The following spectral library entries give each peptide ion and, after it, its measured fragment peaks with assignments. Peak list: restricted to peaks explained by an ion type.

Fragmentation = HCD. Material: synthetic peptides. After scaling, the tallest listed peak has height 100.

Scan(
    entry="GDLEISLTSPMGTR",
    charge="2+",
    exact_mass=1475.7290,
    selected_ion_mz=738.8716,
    peak_list=[(175.119, 3, "y1"), (201.123, 3, "int IS"), (215.139, 5, "int LT"), (243.134, 22, "int LE"), (258.144, 4, "a3"), (286.140, 26, "b3"), (333.188, 3, "y3"), (356.218, 3, "int LEI"), (358.161, 3, "int DLE"), (387.187, 10, "a4"), (397.172, 6, "b4-H2O"), (415.182, 27, "b4"), (500.271, 4, "a5"), (528.266, 5, "b5"), (544.255, 5, "y5-NH3"), (561.281, 22, "y5"), (597.288, 5, "b6-H2O"), (615.296, 4, "b6"), (648.313, 31, "y6"), (749.360, 55, "y7"), (862.445, 28, "y8"), (931.466, 6, "y9-H2O"), (949.477, 100, "y9"), (1044.548, 2, "y10-H2O"), (1062.561, 38, "y10"), (1191.605, 8, "y11")]
)
Posterior probability: 99%

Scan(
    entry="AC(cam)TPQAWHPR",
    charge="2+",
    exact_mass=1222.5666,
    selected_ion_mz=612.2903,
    peak_list=[(175.119, 5, "y1"), (204.080, 6, "a2"), (226.120, 7, "int PQ"), (232.075, 25, "b2"), (272.171, 43, "y2"), (333.122, 17, "b3"), (409.229, 19, "y3"), (446.233, 67, "y7(2+)"), (487.751, 45, "y8-H2O(2+)"), (496.756, 46, "y8(2+)"), (576.773, 12, "y9(2+)"), (595.309, 15, "y4"), (603.282, 10, "p-H2O(2+)"), (603.778, 21, "p-NH3(2+)"), (666.349, 18, "y5"), (794.401, 11, "y6"), (891.458, 100, "y7"), (952.407, 21, "b8"), (992.502, 27, "y8")]
)
Posterior probability: 99%

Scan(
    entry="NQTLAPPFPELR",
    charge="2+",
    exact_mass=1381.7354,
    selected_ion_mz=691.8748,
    peak_list=[(175.118, 1, "y1"), (215.139, 1, "int TL"), (226.082, 7, "b2-NH3"), (243.109, 25, "b2"), (288.203, 1, "y2"), (326.145, 13, "b3-H2O"), (344.156, 9, "b3"), (417.247, 2, "y3"), (428.239, 13, "y7(2+)"), (439.230, 17, "b4-H2O"), (457.240, 6, "b4"), (500.284, 2, "a5"), (510.266, 7, "b5-H2O"), (511.251, 6, "b5-NH3"), (514.298, 4, "y4"), (528.279, 13, "b5"), (682.870, 4, "p-H2O(2+)"), (758.421, 4, "y6"), (838.444, 1, "y7-NH3"), (855.472, 100, "y7"), (926.508, 34, "y8"), (1039.594, 14, "y9"), (1140.640, 19, "y10")]
)
Posterior probability: 99%